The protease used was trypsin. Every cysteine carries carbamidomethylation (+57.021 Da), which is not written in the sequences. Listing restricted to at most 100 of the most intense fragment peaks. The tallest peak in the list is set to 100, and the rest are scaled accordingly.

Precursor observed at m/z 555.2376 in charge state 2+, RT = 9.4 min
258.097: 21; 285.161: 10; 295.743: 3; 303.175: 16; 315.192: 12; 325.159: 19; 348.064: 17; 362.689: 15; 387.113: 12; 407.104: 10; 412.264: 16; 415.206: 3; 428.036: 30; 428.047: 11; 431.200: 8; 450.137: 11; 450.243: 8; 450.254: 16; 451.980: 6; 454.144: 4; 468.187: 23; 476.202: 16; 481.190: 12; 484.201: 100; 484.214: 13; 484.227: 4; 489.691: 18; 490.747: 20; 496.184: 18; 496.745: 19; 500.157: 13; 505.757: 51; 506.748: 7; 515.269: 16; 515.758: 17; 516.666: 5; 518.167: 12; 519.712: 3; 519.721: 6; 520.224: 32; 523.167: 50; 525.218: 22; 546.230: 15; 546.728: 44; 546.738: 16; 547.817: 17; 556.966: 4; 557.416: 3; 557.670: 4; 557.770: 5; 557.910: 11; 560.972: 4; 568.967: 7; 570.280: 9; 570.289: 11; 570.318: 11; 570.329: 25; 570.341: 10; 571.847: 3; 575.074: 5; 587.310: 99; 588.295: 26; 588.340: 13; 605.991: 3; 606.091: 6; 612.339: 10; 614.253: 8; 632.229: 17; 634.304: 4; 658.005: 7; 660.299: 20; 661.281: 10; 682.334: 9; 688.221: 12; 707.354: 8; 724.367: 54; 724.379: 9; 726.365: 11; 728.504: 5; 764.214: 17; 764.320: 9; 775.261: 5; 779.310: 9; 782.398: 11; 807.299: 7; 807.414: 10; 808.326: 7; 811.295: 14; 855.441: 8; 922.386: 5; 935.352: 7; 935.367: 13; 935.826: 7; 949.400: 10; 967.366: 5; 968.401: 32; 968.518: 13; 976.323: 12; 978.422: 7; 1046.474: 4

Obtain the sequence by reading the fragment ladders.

Precursor record: m/z 555.2376 | charge 2+ | neutral mass 1108.461 Da.

In the y series, reading runs from the C-terminus and begins at water plus a proton (19.018):
y2 303.175: +284.157 = a gap that could be Q + R
y3 450.243: +147.068 = F
y4 587.310: +137.067 = H
y5 724.367: +137.057 = H
End of the y ladder to MH+: 385.10 = an unresolved gap

The b-ion series, read from the N-terminus, with a start of 1.007 (one proton):
b(n) 523.167: +522.160 = an unresolved gap
b(n) 807.299: +284.132 = a gap that could be F + H
b(n) 935.352: +128.053 = Q
From the final b ion to the full peptide (MH+, water subtracted): 156.11 = R

From these steps alone: {385.10}HHFQR.

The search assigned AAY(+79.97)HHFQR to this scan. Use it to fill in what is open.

Gap 385.10 -> AAY(+79.97) (385.104)
The peptide's calculated mass is 1108.460 Da.

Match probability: 99%
Peak assignments: 303.175 is y(2) | 450.243 is y(3) | 587.310 is y(4) | 724.367 is y(5) | 362.689 is y(5)(2+) | 484.201 is y(6)(2+) | 519.721 is y(7)(2+) | 523.167 is b(4) | 807.299 is b(6) | 935.352 is b(7) | 468.187 is b(7)(2+) | 570.280 is y(4)-NH3 | 546.230 is precursor-H2O(2+) | 546.728 is precursor-NH3(2+)